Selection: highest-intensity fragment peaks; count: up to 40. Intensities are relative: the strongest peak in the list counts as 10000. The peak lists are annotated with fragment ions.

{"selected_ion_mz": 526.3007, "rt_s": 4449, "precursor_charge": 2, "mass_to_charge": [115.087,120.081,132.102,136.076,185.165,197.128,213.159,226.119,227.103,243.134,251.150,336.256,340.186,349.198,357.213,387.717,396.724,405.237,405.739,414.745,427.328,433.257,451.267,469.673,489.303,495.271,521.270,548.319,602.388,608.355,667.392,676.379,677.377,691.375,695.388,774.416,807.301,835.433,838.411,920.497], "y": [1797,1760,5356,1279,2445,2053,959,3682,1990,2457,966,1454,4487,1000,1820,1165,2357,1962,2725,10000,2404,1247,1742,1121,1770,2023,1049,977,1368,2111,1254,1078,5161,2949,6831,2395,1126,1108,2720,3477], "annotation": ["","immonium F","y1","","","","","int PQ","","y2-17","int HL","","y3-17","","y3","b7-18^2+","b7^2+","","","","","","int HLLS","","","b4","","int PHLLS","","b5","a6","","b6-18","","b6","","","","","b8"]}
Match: FPHLLSPQI
Est. probability: 99%
Modifications: none
Chemical formula: C51H78N12O12
Calculated monoisotopic mass: 1050.5862 Da
Backbone bonds with an ion: 5 of 8
From protein: Endosomal/lysosomal proton channel TMEM175 (TMEM175, Q9BSA9)
Residues: 164-172
Residues the ladder does not order: F1-L4

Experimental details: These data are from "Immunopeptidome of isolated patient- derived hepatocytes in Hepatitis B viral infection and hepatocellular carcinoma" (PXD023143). Taxonomy: Homo sapiens. Experimental condition: extract: HLA-I bound peptides (immunoprecipitation). Which protease was used? None; the peptides were measured undigested. Instrument: Orbitrap Fusion Lumos; fragmentation: HCD.